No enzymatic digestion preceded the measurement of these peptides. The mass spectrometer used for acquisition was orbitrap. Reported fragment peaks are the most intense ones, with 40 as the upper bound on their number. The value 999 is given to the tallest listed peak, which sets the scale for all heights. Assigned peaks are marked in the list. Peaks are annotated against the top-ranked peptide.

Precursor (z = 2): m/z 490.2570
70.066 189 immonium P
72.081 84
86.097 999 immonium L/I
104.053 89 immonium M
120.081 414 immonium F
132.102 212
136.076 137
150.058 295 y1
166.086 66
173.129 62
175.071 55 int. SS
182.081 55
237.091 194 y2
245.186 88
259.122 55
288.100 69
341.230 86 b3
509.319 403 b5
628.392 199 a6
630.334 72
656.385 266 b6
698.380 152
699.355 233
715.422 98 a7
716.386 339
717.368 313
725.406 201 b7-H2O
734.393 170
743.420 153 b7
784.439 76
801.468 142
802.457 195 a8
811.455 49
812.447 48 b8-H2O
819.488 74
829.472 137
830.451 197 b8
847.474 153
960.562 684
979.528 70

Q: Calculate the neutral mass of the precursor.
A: Subtract 1.00728 from the m/z and multiply the result by 2: 978.499 Da.

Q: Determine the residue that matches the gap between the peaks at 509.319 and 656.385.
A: Gap 147.066: phenylalanine (F), residue mass 147.068.

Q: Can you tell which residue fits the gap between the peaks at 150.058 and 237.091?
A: Gap 87.033: serine (S), residue mass 87.032.

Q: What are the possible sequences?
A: RIAPAFSSM
Certainty: very high

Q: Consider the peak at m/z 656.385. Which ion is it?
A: m/z 656.385 is due to b6, that is, the first 6 residues (RIAPAF), charge 1+.